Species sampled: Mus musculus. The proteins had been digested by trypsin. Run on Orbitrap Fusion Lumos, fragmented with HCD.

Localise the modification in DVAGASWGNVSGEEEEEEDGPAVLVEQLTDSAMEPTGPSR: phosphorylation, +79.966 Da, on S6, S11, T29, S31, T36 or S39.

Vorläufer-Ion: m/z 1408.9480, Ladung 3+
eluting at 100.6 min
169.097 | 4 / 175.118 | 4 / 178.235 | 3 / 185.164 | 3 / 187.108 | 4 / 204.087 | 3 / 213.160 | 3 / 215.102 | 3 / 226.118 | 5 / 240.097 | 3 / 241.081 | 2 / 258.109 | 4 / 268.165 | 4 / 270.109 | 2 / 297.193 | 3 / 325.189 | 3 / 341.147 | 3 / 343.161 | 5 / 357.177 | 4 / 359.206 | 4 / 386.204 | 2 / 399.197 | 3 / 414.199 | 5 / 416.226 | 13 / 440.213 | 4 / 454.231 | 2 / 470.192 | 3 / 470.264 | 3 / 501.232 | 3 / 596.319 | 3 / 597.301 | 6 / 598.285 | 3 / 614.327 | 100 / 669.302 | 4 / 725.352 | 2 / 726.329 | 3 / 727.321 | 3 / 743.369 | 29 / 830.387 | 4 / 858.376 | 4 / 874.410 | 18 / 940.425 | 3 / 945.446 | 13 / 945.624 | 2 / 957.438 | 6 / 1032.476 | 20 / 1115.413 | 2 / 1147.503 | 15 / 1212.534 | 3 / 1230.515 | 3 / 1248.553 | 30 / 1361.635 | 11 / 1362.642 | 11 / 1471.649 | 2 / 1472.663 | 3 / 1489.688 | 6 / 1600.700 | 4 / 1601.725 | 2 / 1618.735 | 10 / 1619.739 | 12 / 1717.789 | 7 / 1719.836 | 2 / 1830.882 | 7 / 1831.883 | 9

What is seen for b(6) at 501.232, b(9) at 858.376 and b(10) at 957.438 fits S11 and does not fit S6. S11 fits y(12) at 1248.553, y(13) at 1361.635 and y(15) at 1618.735; the alternative, T29, fails to. The assignment to S11 agrees with y(11) at 1147.503, y(12) at 1248.553 and y(13) at 1361.635, while the assignment to S31 does not. Answer: S11 (DVAGASWGNVS(+79.97)GEEEEEEDGPAVLVEQLTDSAMEPTGPSR).

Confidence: 0.99
Annotation: 614.33 = y(6), 1248.55 = y(12), 743.37 = y(7), 1032.48 = y(10), 874.41 = y(8), 1147.50 = y(11), 945.45 = y(9), 416.23 = y(4), 1619.74 = y(15) 13C, 1362.64 = y(13) 13C, 1361.64 = y(13), 1618.74 = y(15), 1831.88 = y(17) 13C, 1717.79 = y(16), 1830.88 = y(17), 957.44 = b(10), 597.30 = y(6)-NH3, 1489.69 = y(14), 343.16 = b(4), 414.20 = b(5), 226.12 = int. GPA, 359.21 = y(3), 187.11 = a(2), 258.11 = int. EQ, 357.18 = int. VEQ, 175.12 = y(1), 268.17 = int. PAV, 669.30 = b(7)-H2O, 858.38 = b(9), 169.10 = int. PA, 440.21 = int. PTGPS, 940.43 = b(10)-NH3, 185.16 = int. VL-CO, 501.23 = b(6), 213.16 = int. VL, 726.33 = b(8)-H2O, 1472.66 = y(14)-NH3, 399.20 = y(4)-NH3, 470.26 = int. LVEQ, 240.10 = int. EQ-H2O, 596.32 = y(6)-H2O, 215.10 = b(2), 341.15 = int. DGPA, 325.19 = int. GPAV, 1212.53 = b(13)-H3PO4, 270.11 = int. DGP, 1601.73 = y(15)-NH3, 725.35 = y(7)-H2O, 386.20 = a(5)